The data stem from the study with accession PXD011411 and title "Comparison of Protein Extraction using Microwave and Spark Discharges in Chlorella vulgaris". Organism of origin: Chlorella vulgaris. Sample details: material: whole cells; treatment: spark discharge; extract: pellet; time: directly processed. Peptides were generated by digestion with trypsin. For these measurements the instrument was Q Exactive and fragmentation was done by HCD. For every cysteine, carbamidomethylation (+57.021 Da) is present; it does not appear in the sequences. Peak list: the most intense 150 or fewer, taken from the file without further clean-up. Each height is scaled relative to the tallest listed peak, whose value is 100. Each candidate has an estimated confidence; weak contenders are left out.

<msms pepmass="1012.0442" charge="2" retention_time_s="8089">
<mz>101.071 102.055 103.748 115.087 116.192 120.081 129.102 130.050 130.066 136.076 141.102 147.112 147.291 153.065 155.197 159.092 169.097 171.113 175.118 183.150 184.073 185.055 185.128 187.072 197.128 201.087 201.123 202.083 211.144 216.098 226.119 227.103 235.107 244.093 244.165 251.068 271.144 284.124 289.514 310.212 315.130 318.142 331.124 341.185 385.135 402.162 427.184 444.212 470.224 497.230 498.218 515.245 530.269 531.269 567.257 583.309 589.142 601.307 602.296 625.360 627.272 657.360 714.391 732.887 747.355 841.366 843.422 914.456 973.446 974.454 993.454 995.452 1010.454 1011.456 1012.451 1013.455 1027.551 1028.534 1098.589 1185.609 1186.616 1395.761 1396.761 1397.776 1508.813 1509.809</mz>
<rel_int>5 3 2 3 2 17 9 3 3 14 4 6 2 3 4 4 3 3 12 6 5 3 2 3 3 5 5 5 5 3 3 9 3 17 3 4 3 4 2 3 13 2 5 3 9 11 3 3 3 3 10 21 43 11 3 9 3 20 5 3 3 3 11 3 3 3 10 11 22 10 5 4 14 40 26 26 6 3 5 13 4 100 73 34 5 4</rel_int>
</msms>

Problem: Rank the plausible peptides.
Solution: LSNEALPLSALAELAPGNSR (0.99)

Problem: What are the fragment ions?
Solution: y1+ at 175.118 | y5+ at 530.269 | y6+ at 601.307 | y7+ at 714.391 | y8+ at 843.422 | y9+ at 914.456 | y10+ at 1027.551 | y11+ at 1098.589 | y12+ at 1185.609 | y14+ at 1395.761 | y15+ at 1508.813 | b2+ at 201.123 | b4+ at 444.212 | b5+ at 515.245 | b4-NH3+ at 427.184 | b5-H2O+ at 497.230 | b5-NH3+ at 498.218 | internal-AP-CO at 141.102 | internal-AP at 169.097 | internal-LP-CO at 183.150 | internal-SN-H2O at 184.073 | internal-AL at 185.128 | internal-EA at 201.087 | internal-SN at 202.083 | internal-LP at 211.144 | internal-NE-CO at 216.098 | internal-APG at 226.119 | internal-NE at 244.093 | internal-NEA at 315.130 | internal-SNE at 331.124 | internal-SNEA at 402.162 | imm(E) at 102.055 | y5+ isotope at 531.269 | y12+ isotope at 1186.616 | y14+ isotope at 1396.761 | y14+ 2nd isotope at 1397.776 | y15+ isotope at 1509.809

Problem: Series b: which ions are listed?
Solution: b2, b4 and b5.

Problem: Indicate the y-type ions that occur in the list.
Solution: y1, y5, y6, y7, y8, y9, y10, y11, y12, y14 and y15.

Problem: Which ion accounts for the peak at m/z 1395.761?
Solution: The ion y14+ gives the peak at m/z 1395.761; it corresponds to the last 14 residues (PLSALAELAPGNSR), charge 1+.

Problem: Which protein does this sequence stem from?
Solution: CBM20 domain-containing protein (D9Q98_005918, A0A9D4Z0V3), residues 534 to 553.